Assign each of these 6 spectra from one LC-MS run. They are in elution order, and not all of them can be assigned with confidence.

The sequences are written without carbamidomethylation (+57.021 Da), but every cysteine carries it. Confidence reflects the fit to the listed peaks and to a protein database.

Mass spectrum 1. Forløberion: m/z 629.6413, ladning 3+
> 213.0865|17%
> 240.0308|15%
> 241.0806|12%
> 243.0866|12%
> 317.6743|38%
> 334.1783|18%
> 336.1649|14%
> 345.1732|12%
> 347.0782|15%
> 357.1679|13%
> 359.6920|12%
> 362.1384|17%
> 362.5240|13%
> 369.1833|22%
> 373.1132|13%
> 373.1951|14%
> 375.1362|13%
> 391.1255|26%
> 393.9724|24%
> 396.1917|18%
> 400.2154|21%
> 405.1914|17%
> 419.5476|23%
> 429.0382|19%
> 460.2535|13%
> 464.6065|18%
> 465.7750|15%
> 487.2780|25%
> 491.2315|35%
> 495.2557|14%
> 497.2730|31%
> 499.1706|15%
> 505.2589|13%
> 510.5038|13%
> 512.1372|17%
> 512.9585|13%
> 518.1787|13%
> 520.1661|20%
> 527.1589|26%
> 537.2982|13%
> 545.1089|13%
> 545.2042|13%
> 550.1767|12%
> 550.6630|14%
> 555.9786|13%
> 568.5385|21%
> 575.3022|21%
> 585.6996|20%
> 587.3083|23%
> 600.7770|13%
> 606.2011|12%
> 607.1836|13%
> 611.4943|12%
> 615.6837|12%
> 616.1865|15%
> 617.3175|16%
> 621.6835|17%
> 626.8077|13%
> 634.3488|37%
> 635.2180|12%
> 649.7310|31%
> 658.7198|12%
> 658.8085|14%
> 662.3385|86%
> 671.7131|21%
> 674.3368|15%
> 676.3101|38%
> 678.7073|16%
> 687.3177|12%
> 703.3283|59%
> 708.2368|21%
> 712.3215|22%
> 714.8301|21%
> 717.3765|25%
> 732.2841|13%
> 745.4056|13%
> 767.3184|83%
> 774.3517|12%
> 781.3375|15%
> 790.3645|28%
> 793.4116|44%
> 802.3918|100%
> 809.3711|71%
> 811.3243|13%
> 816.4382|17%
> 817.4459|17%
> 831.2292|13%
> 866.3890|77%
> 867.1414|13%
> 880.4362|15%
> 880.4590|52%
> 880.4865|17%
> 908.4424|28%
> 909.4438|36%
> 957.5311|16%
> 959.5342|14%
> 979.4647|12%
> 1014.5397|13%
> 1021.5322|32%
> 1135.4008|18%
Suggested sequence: FNRPFM[Oxidation]VIVM[Oxidation]DQETK, probability 90%
Marked peaks: 362.1384 is int VM[Oxidation]D, 391.1255 is int M[Oxidation]DQ, 396.1917 is b6-H2O^2, 405.1914 is b6^2, 491.2315 is int PFM[Oxidation]V, 505.2589 is y4, 520.1661 is int M[Oxidation]DQE, 662.3385 is b5, 767.3184 is y6, 802.3918 is y7-CH4SO, 809.3711 is b6, 866.3890 is y7, 908.4424 is b7, 957.5311 is b8-CH4SO, 979.4647 is y8, 1014.5397 is y9-CH4SO, 1021.5322 is b8

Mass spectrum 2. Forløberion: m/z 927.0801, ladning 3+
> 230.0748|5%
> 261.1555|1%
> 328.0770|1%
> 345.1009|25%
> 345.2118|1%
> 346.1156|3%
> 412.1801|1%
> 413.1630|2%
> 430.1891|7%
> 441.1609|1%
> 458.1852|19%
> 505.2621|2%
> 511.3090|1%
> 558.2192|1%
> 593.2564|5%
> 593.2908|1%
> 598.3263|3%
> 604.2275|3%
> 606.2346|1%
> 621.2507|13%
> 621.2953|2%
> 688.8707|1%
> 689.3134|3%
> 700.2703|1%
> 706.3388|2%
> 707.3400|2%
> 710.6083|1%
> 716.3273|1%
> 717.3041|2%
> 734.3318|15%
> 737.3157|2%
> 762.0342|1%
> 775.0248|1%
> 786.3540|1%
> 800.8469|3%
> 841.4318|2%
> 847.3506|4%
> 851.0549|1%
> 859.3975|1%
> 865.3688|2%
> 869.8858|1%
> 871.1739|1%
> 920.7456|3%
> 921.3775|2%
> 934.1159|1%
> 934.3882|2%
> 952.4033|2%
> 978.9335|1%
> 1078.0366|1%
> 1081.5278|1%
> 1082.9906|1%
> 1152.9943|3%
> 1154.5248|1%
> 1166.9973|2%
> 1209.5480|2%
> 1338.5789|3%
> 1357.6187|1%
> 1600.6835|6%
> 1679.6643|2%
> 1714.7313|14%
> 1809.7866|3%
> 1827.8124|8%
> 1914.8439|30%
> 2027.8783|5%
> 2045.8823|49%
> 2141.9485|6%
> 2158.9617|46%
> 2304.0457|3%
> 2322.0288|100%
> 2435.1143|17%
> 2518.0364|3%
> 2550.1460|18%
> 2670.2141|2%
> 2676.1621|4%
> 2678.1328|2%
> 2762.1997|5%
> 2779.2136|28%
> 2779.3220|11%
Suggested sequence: NDDIYLMSLNQDCQNNGWSHIGGK, probability 99%
Marked peaks: 230.0748 is b2, 261.1555 is y3, 328.0770 is b3-NH3, 345.1009 is b3, 430.1891 is a4, 441.1609 is b4-NH3, 458.1852 is b4, 505.2621 is int DIYL, 593.2564 is a5, 598.3263 is y6, 604.2275 is b5-NH3, 621.2507 is b5, 706.3388 is a6, 716.3273 is b6-H2O, 717.3041 is b6-NH3, 734.3318 is b6, 800.8469 is y14^2, 841.4318 is y8, 847.3506 is b7-H2O, 865.3688 is b7, 934.3882 is b8-H2O, 952.4033 is b8, 1152.9943 is y20-NH3^2, 1209.5480 is y21-NH3^2, 1357.6187 is y12, 1600.6835 is y14, 1714.7313 is y15, 1809.7866 is y16-H2O, 1827.8124 is y16, 1914.8439 is y17, 2027.8783 is y18-H2O, 2045.8823 is y18, 2141.9485 is y19-NH3, 2158.9617 is y19, 2304.0457 is y20-H2O, 2322.0288 is y20, 2435.1143 is y21, 2550.1460 is y22, 2779.2136 is precursor

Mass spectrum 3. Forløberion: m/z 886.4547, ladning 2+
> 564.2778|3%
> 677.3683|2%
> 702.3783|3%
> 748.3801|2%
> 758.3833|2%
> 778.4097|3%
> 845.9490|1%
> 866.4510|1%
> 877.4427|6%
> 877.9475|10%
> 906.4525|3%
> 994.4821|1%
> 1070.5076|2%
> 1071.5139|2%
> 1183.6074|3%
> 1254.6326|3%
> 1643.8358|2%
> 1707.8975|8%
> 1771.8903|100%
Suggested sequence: EKLM[Oxidation]ALYETISQAMK, probability 90%
Marked peaks: 564.2778 is y5, 677.3683 is y6, 702.3783 is b6, 778.4097 is y7, 877.4427 is precursor-H2O^2, 877.9475 is precursor-NH3^2, 994.4821 is b8, 1070.5076 is y9, 1071.5139 is y9 iso1, 1183.6074 is y10, 1254.6326 is y11, 1771.8903 is precursor

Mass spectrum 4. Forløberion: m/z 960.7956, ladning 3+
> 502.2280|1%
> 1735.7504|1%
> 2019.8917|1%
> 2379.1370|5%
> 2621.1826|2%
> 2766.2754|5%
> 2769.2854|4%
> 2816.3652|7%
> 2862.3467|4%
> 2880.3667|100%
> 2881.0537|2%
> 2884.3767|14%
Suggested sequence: LPSGM[Oxidation]PSSLETFYGDHNGISSIAAGDLK, probability 60%
Marked peaks: 502.2280 is b5, 1735.7504 is b16, 2019.8917 is b19, 2379.1370 is y23, 2621.1826 is b26, 2880.3667 is precursor

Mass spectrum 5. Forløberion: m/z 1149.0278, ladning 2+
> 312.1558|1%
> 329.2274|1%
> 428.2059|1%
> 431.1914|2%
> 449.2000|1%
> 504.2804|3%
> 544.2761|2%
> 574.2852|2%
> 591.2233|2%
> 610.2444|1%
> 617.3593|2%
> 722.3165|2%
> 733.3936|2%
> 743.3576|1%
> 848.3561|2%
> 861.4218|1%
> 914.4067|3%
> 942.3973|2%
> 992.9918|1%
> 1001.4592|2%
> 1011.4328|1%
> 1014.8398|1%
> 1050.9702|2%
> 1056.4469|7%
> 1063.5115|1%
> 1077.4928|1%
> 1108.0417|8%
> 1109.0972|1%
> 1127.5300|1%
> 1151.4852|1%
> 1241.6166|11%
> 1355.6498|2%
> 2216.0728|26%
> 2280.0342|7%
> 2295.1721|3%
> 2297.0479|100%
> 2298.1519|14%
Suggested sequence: M[Oxidation]SITLCGYNPPWEDLSAAQK, probability 90%
Marked peaks: 431.1914 is b4-H2O, 449.2000 is b4, 504.2804 is y5, 544.2761 is b5-H2O, 617.3593 is y6, 722.3165 is b6, 861.4218 is y8, 914.4067 is a8, 942.3973 is b8, 1056.4469 is b9, 1127.5300 is y10-NH3, 1241.6166 is y11, 1355.6498 is y12, 2297.0479 is precursor

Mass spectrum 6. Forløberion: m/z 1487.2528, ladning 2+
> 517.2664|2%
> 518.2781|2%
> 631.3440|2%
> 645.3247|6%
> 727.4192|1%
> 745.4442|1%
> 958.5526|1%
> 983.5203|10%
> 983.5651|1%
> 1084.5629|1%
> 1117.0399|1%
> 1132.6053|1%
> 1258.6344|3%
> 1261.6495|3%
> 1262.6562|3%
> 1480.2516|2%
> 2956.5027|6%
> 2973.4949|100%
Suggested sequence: SVSMIILLTDGMPNSGVSSTPQIQENVR, probability 90%
Marked peaks: 517.2664 is y4, 631.3440 is b6, 645.3247 is y5, 958.5526 is b9, 983.5203 is y8, 1084.5629 is y9, 1258.6344 is y11, 1261.6495 is b12, 1262.6562 is b12 iso1, 2973.4949 is precursor

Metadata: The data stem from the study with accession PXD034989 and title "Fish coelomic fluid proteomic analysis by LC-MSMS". Protein cleavage by trypsin. Measurements were performed with timsTOF Pro as the instrument.